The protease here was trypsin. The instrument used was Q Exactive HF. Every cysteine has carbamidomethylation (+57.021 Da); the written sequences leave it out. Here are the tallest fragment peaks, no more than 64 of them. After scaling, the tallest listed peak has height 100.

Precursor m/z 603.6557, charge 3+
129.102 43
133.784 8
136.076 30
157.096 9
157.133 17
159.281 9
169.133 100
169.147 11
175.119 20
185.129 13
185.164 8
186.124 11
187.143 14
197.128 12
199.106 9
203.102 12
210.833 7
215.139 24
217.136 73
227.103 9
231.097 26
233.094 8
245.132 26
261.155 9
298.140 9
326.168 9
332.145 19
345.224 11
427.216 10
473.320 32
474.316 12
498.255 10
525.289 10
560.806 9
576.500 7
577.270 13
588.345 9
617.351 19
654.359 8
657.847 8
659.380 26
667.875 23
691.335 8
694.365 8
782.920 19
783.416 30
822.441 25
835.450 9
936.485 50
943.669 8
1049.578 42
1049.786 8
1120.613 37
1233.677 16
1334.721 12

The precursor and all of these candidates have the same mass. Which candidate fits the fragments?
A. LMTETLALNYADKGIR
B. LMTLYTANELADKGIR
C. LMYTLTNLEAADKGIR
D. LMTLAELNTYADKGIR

LMTETLALNYADKGIR, labeled A.

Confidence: 99%
Peak identities: 136.08 is imm. Y | 157.13 is int LA-CO | 175.12 is y1 | 185.13 is int LA | 186.12 is int KG | 187.14 is int TL-CO | 197.13 is int TL-H2O | 203.10 is int TE-CO | 215.14 is int TL | 217.14 is a2 | 231.10 is int TE | 233.09 is int MT | 245.13 is b2 | 332.15 is int TET | 345.22 is y3 | 473.32 is y4 | 525.29 is y9++ | 560.81 is y10++ | 588.35 is y5 | 617.35 is y11++ | 659.38 is y6 | 667.88 is y12++ | 782.92 is y14++ | 783.42 is y14++ isotope | 822.44 is y7 | 936.49 is y8 | 1049.58 is y9 | 1120.61 is y10 | 1233.68 is y11 | 1334.72 is y12